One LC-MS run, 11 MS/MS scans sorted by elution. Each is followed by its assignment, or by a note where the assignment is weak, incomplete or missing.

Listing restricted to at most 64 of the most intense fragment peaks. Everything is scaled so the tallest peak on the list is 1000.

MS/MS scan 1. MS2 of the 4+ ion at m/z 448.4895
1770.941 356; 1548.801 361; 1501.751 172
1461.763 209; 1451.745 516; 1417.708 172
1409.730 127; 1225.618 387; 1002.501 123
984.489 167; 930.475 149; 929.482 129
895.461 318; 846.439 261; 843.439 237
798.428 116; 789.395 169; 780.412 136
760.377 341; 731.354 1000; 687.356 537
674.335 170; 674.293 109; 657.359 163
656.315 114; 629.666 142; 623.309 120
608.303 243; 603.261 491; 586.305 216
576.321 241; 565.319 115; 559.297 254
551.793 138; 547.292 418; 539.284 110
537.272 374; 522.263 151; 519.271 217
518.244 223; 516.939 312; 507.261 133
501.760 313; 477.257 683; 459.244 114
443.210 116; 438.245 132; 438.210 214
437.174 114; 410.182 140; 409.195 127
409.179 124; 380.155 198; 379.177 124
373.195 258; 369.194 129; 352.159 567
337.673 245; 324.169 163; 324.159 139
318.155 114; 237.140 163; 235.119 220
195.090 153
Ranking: {"NKPHVNVGTIGHVD(-18.01)HGK": "85%"}
Backbone bonds with an ion: 9 of 16
From protein: Elongation factor Tu (tuf, B2UQY9)
Measured neutral mass: 1789.929 Da
Fragment ions: 235.119 internal PH, 324.169 y3-NH3, 337.673 y6^2, 438.210 y4, 459.244 b4-H2O, 477.257 b4, 501.760 y10^2, 516.939 y15^3, 519.271 y5-H2O, 537.272 y5, 559.297 b5-NH3, 576.321 b5, 608.303 y12^2, 656.315 y6-H2O, 674.335 y6, 731.354 y7, 929.482 b9-H2O, 930.475 b9-NH3, 984.489 y10-H2O, 1002.501 y10, 1451.745 y14, 1548.801 y15

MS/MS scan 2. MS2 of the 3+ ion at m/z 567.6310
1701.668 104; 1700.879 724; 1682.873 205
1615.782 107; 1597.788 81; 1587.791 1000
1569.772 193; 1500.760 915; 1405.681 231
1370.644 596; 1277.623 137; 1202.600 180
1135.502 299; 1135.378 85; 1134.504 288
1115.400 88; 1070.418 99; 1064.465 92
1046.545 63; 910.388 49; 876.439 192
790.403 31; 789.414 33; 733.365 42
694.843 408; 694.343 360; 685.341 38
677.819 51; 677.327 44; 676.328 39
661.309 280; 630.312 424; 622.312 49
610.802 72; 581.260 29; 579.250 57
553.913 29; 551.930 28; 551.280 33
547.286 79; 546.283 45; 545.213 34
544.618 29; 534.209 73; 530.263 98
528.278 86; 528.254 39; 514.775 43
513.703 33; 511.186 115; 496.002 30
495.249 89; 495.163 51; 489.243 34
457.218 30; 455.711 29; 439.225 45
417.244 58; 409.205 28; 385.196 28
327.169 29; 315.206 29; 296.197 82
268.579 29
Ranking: no confident match
Measured neutral mass: 1699.871 Da

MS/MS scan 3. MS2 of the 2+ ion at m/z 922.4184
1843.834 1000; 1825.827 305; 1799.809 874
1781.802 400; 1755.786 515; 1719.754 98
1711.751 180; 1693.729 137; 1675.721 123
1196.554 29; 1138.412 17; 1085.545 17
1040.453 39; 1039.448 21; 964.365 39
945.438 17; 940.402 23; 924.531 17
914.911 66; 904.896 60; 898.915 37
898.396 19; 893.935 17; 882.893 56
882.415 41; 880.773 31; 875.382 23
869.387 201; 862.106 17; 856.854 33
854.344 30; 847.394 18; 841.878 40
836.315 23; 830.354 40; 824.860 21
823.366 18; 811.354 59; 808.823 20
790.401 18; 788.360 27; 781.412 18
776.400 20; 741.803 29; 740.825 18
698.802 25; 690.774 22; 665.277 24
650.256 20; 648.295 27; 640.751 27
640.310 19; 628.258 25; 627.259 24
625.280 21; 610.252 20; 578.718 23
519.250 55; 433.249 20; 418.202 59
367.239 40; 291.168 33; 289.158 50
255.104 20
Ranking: {"GITISTAHVEYETENR with an aluminium ion in place of three protons (+23.958 Da); the site is not settled": "40%"}
Measured neutral mass: 1842.822 Da
Fragment ions: 289.158 y2, 367.239 b4-H2O, 418.202 y3, 519.250 y4, 627.259 y10-H2O^2, 648.295 y5, 781.412 b8, 811.354 y6, 964.365 y7, 1196.554 b11, 1843.834 precursor

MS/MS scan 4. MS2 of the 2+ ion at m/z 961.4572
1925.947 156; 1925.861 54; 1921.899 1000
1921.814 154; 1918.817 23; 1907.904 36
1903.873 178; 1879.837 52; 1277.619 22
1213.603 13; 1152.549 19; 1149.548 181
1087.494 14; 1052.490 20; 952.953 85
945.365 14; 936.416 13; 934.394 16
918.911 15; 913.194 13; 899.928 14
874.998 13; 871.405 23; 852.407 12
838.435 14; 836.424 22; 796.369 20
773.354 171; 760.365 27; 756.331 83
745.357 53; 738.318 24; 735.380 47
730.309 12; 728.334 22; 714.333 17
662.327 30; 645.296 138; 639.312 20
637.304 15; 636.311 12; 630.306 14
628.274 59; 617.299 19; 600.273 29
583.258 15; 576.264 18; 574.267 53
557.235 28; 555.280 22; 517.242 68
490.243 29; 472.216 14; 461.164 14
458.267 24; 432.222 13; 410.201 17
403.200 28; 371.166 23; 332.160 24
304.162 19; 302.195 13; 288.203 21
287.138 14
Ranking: {"W(+31.99)LANGAQPSETVNSM(+15.99)IR": "90%"}
Backbone bonds with an ion: 12 of 16
From protein: Small ribosomal subunit protein bS16 (rpsP, B2UMG5)
Measured neutral mass: 1920.900 Da
Fragment ions: 288.203 y2, 304.162 a2, 332.160 b2, 371.166 internal NGAQ, 403.200 b3, 458.267 y4-CH4SO, 517.242 b4, 557.235 b5-NH3, 574.267 b5, 617.299 a6, 628.274 b6-NH3, 630.306 y11-H2O^2, 636.311 y5, 639.312 y11^2, 645.296 b6, 735.380 y6, 745.357 a7, 756.331 b7-NH3, 760.365 y14^2, 773.354 b7, 836.424 y7, 852.407 y16^2, 952.953 precursor-NH3^2, 1052.490 y9, 1149.548 y10, 1277.619 y11, 1921.899 precursor

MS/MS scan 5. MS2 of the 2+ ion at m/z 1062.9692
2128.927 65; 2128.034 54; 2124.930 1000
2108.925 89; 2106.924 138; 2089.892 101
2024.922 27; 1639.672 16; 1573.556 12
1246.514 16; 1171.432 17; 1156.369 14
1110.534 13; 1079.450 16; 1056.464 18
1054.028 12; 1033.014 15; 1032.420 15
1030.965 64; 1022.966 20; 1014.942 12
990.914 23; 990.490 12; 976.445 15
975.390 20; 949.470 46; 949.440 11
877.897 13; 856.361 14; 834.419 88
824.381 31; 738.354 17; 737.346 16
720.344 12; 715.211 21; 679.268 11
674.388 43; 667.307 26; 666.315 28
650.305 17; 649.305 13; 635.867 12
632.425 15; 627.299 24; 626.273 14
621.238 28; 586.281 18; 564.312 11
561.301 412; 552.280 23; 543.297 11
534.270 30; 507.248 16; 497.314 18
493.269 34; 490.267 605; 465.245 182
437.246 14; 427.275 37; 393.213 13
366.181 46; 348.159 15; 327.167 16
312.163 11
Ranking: {"HDIVSNASC(+47.98)TTNC(+57.02)LAPM(+15.99)VK": "90%"}
Backbone bonds with an ion: 12 of 18
From protein: Glyceraldehyde-3-phosphate dehydrogenase (Amuc_1417, B2UKW7)
Measured neutral mass: 2123.924 Da
Fragment ions: 366.181 b3, 393.213 y3, 437.246 a4, 465.245 b4, 490.267 y4, 534.270 b5-H2O, 552.280 b5, 561.301 y5, 649.305 b6-NH3, 666.315 b6, 674.388 y6, 720.344 b7-NH3, 737.346 b7, 824.381 b8, 834.419 y7, 975.390 b9, 1030.965 precursor-CH4SO^2, 2124.930 precursor

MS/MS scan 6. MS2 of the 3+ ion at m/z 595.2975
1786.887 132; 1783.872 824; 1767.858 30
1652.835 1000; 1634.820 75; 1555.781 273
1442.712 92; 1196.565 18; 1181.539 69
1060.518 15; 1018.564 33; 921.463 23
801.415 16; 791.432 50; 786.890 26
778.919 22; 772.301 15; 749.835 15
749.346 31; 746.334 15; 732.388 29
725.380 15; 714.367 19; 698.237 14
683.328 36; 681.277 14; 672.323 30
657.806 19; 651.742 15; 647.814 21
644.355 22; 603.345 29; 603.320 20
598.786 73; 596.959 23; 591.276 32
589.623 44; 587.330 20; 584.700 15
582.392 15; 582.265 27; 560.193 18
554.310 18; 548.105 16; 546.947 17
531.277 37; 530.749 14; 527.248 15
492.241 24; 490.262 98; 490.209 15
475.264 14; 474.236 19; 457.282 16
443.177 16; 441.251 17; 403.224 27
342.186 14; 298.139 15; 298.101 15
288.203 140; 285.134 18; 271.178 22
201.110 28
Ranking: {"MPLVFHGGSGS(-18.01)ELSDIR": "80%"}
Measured neutral mass: 1782.871 Da
Fragment ions: 271.178 y2-NH3, 285.134 internal FH, 288.203 y2, 342.186 b3, 403.224 y3, 441.251 b4, 457.282 internal PLVF, 490.262 y4, 492.241 b10^2, 582.265 b12-H2O^2, 589.623 precursor-NH3^3, 591.276 b12^2, 598.786 y12^2, 603.345 y5, 647.814 b13^2, 672.323 y13^2, 725.380 b6, 732.388 y6, 801.415 y7, 1181.539 b12, 1196.565 y12, 1442.712 y14, 1555.781 y15, 1634.820 y16-H2O, 1652.835 y16, 1783.872 precursor

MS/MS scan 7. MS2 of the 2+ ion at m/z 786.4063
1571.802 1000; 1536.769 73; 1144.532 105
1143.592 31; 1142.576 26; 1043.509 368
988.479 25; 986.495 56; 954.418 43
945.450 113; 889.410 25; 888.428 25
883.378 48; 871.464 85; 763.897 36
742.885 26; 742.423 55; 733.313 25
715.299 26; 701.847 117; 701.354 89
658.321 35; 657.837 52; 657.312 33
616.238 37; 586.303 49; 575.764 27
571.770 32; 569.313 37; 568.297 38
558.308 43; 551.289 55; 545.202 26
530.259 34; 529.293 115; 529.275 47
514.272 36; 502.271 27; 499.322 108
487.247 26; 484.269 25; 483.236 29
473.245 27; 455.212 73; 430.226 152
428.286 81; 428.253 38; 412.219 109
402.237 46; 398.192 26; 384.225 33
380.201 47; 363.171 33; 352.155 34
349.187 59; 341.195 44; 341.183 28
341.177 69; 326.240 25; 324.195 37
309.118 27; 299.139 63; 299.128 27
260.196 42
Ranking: {"GLSTAVGDE(-18.01)GGFAPALK": "35%", "GLSTAVGD(-18.01)EGGFAPALK": "25%"}
Too few site-determining ions to place the modification firmly.
Measured neutral mass: 1570.798 Da
Fragment ions for the leading candidate: 260.196 y2, 341.183 b4-H2O, 402.237 a5, 412.219 b5-H2O, 428.286 y4, 430.226 b5, 499.322 y5, 529.293 b6, 657.837 y14^2, 701.354 b8, 871.464 y9, 986.495 y10, 1043.509 y11, 1142.576 y12, 1144.532 b13, 1571.802 precursor

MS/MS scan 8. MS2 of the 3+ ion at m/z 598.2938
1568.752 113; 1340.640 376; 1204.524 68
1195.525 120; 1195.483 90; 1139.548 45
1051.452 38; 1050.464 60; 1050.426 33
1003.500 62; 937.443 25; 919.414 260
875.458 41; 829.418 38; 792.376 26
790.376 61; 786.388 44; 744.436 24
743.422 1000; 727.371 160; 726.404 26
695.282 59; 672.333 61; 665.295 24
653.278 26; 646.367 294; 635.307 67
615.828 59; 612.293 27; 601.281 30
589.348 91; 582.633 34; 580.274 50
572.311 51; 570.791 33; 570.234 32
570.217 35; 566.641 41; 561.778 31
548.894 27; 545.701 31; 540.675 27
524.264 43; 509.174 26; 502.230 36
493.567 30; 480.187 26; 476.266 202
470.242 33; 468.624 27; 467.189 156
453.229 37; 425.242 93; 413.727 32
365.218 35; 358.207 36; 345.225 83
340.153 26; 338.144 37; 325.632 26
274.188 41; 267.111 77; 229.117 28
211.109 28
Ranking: {"E(-18.01)LDIAEHEMPGLMAVR": "55%", "ELD(-18.01)IAEHEMPGLMAVR": "35%"}
Too few site-determining ions to place the modification firmly.
From protein: Adenosylhomocysteinase (ahcY, B2UR10)
Measured neutral mass: 1791.860 Da
Fragment ions for the leading candidate: 229.117 internal LD, 267.111 internal EH, 274.188 y2, 338.144 internal AEH, 340.153 b3, 345.225 y3, 425.242 a4, 453.229 b4, 467.189 internal AEHE, 470.242 internal PGLMA, 476.266 y4, 524.264 b5, 561.778 y10-H2O^2, 570.791 y10^2, 572.311 y5-NH3, 589.348 y5, 635.307 y11^2, 646.367 y6, 726.404 y7-NH3, 727.371 y13^2, 743.422 y7, 790.376 b7, 919.414 b8, 1003.500 y9, 1050.464 b9, 1204.524 b11, 1340.640 y12, 1568.752 y14

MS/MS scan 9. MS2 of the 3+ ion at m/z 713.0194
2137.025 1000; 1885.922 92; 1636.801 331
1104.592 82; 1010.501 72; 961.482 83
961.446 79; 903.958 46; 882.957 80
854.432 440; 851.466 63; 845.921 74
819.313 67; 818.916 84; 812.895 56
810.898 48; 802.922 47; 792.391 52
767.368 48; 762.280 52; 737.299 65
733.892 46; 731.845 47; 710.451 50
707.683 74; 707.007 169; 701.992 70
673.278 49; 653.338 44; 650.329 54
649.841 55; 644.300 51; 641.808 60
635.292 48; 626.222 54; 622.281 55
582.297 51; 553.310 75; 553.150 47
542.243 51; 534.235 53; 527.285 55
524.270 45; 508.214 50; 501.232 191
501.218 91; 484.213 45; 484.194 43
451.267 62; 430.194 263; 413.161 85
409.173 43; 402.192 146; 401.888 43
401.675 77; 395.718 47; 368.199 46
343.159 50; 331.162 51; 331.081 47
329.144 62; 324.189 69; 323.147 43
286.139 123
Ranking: {"TNDVAGDGTTTAT(-18.01)VLAESIYR": "15%", "TNDVAGDGT(-18.01)TTATVLAESIYR": "5%", "TNDVAGDGTT(-18.01)TATVLAESIYR": "5%", "TNDVAGDGTTT(-18.01)ATVLAESIYR": "5%"}
Too few site-determining ions to place the modification firmly.
Measured neutral mass: 2136.036 Da
Fragment ions for the leading candidate: 286.139 internal DVA, 329.144 internal NDV, 343.159 internal DVAG, 413.161 b4-NH3, 430.194 b4, 451.267 y3, 484.213 b5-NH3, 501.232 b5, 673.278 b7, 707.007 precursor-H2O^3, 818.916 y16^2, 845.921 y17-NH3^2, 851.466 y7, 854.432 y17^2, 903.958 y18^2, 961.482 y19^2, 1104.592 y10, 1636.801 y16

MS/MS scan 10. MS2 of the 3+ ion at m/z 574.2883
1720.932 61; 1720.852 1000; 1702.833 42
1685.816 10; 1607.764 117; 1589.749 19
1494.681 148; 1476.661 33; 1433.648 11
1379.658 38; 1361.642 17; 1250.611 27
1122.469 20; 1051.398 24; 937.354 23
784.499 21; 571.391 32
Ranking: {"LLDEGQAGDNVGLLLR plus a calcium ion in place of two protons (+37.947 Da), site not determined": "90%"}
From protein: Elongation factor Tu (tuf, B2UQY9)
Measured neutral mass: 1719.843 Da
Fragment ions: 571.391 y5, 784.499 y7, 937.354 b9, 1051.398 b10, 1250.611 y12, 1361.642 y13-H2O, 1379.658 y13, 1433.648 b14, 1476.661 y14-H2O, 1494.681 y14, 1589.749 y15-H2O, 1607.764 y15, 1720.852 precursor

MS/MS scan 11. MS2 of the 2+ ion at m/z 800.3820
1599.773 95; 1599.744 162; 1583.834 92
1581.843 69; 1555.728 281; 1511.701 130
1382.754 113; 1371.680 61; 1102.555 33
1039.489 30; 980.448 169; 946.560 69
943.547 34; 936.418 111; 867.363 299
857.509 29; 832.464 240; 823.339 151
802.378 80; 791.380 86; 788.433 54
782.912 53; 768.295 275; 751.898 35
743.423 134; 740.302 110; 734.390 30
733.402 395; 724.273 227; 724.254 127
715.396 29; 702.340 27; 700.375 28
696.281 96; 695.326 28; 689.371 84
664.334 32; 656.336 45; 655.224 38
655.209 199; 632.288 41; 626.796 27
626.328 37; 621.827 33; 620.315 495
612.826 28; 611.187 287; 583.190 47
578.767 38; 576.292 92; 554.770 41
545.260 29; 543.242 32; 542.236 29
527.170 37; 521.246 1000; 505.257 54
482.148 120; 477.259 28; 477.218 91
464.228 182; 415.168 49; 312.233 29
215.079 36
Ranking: {"TGDIDELVLVGGMTR and an aluminium ion in place of three protons (+23.958 Da), position not fixed by the fragments": "40%"}
Measured neutral mass: 1598.749 Da
Fragment ions: 464.228 y4, 521.246 y5, 620.315 y6, 655.209 b6, 715.396 y7-H2O, 733.402 y7, 740.302 a7, 768.295 b7, 791.380 precursor-H2O^2, 832.464 y8, 867.363 b8, 980.448 b9, 1599.744 precursor

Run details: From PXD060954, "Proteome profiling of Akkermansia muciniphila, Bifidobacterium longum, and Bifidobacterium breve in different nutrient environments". Species of origin: Akkermansia muciniphila ATCC BAA-835. The proteins had been digested by trypsin. The instrument was timsTOF Pro.